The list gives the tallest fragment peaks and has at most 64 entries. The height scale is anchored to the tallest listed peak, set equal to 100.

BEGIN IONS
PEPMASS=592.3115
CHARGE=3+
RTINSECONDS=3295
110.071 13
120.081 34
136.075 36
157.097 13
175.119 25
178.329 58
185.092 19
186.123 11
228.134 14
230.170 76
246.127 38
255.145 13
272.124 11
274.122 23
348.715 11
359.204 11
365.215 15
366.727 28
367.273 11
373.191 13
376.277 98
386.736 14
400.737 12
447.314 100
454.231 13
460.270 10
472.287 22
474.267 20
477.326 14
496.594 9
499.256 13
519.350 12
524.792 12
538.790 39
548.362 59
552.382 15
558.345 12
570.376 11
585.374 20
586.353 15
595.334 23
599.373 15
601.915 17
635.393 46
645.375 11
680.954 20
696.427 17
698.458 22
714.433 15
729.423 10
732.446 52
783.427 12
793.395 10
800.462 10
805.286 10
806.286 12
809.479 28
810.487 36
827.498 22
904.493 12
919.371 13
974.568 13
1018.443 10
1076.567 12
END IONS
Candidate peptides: {"GDINVC(+57.02)IVGDPSTAK(+229.16)": 0.99}
Chemical formula: C72[13C]4H128N19[15N]O26S
Calculated mass: 1773.9134 Da
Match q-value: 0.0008
Taxon: Homo sapiens
Fragment ions:
mz,ion
230.17,cleaved tag
272.12,internal-VGD
366.73,y5²⁺
373.19,internal-VC(+57.02)I
376.28,y1
447.31,y2
499.26,b5
548.36,y3
635.39,y4
714.43,y5-H2O
732.45,y5
904.49,y7

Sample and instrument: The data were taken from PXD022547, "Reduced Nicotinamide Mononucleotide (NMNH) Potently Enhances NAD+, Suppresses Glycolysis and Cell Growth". Material from Homo sapiens was analysed. Conditions of this sample: material: cultured cells. Peptides were produced with trypsin as the protease. Spectra from Orbitrap Fusion Lumos, fragmentation method HCD.